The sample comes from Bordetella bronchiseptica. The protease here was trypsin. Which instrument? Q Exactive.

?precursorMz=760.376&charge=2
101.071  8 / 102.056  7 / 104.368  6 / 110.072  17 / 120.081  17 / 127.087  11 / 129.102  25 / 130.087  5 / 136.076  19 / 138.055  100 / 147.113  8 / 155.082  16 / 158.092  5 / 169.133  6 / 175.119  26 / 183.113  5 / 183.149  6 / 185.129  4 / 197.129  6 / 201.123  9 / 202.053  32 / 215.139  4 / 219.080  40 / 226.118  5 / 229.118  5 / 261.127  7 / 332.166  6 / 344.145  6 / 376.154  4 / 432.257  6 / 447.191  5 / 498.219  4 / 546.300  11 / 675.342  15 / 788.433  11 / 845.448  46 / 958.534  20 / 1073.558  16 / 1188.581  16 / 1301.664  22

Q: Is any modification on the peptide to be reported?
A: Yes. What should be reported: oxidation on M2.

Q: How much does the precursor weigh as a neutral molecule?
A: Evaluating 2 × (m/z − 1.00728) gives 1518.737 Da.

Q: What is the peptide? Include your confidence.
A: AM(+15.99)LDDLGLENTGVR
Confidence: 0.99
Also possible: none in contention

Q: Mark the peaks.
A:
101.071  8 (unassigned) / 102.056  7 (imm E) / 104.368  6 (unassigned) / 110.072  17 (unassigned) / 120.081  17 (unassigned) / 127.087  11 (unassigned) / 129.102  25 (unassigned) / 130.087  5 (unassigned) / 136.076  19 (unassigned) / 138.055  100 (unassigned) / 147.113  8 (unassigned) / 155.082  16 (b2-CH4SO) / 158.092  5 (y1-NH3) / 169.133  6 (unassigned) / 175.119  26 (y1) / 183.113  5 (unassigned) / 183.149  6 (unassigned) / 185.129  4 (unassigned) / 197.129  6 (unassigned) / 201.123  9 (internal-LD-CO) / 202.053  32 (unassigned) / 215.139  4 (unassigned) / 219.080  40 (b2) / 226.118  5 (unassigned) / 229.118  5 (internal-LD) / 261.127  7 (internal-M(+15.99)L) / 332.166  6 (b3) / 344.145  6 (internal-LDD) / 376.154  4 (internal-M(+15.99)LD) / 432.257  6 (y4) / 447.191  5 (b4) / 498.219  4 (b5-CH4SO) / 546.300  11 (y5) / 675.342  15 (y6) / 788.433  11 (y7) / 845.448  46 (y8) / 958.534  20 (y9) / 1073.558  16 (y10) / 1188.581  16 (y11) / 1301.664  22 (y12)

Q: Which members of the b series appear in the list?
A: b2, b3 and b4.

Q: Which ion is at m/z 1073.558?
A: Assignment for m/z 1073.558: y10, i.e. the last 10 residues (DLGLENTGVR), charge 1+.